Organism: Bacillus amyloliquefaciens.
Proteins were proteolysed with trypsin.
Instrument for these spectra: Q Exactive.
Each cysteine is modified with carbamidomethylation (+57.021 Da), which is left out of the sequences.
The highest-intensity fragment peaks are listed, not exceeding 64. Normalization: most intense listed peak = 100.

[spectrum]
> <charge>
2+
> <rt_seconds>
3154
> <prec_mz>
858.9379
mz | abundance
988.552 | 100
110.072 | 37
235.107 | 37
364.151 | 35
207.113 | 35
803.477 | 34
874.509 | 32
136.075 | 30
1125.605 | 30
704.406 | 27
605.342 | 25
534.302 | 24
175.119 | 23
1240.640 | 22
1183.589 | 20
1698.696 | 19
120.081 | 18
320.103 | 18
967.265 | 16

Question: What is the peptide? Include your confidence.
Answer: SFELDHNAVVAPYVR (high, 99%)

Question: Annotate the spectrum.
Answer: 175.119 [y1], 534.302 [y4], 605.342 [y5], 704.406 [y6], 803.477 [y7], 874.509 [y8], 988.552 [y9], 1125.605 [y10], 1240.640 [y11], 235.107 [b2], 364.151 [b3], 1183.589 [b11], 207.113 [a2], 110.072 [H immonium], 120.081 [F immonium], 136.075 [Y immonium]

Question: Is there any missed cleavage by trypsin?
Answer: None.

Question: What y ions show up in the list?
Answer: y1, y4, y5, y6, y7, y8, y9, y10 and y11.